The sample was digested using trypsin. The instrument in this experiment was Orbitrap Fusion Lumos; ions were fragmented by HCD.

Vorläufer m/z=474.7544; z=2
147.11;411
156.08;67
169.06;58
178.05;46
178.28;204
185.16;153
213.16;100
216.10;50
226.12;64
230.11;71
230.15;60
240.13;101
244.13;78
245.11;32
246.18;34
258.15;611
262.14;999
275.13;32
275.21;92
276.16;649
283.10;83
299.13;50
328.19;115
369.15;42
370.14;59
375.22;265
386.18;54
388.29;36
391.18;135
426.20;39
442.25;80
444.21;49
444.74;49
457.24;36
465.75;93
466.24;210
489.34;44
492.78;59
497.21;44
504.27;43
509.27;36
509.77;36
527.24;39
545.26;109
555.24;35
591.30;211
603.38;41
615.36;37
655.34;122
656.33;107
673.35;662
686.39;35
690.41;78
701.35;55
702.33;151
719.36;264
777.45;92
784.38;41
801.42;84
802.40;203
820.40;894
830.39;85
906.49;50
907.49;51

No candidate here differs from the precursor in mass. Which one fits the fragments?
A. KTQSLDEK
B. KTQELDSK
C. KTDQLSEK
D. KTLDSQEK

KTQSLDEK, option A. b and y ions matched in the spectrum: 10 for A, 7 for B, 7 for C and 7 for D.

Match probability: 99%
What each peak is: 820.40 = y7, 673.35 = b6, 276.16 = y2, 258.15 = y2-H2O, 147.11 = y1, 719.36 = y6, 591.30 = y5, 466.24 = precursor-NH3^2+, 802.40 = b7, 702.33 = y6-NH3, 391.18 = y3, 655.34 = b6-H2O, 656.33 = b6-NH3, 465.75 = precursor-H2O^2+, 230.11 = internal TQ, 230.15 = b2, 701.35 = y6-H2O, 216.10 = internal QS, 444.21 = internal QSLD, 504.27 = y4, 784.38 = b7-H2O
Likely co-fragmented peptide: QGNSQESSNTIKK (3+, m/z 474.24): 275.21 = y2, 388.29 = y3, 489.34 = y4, 603.38 = y5, 690.41 = y6, 777.45 = y7, 906.49 = y8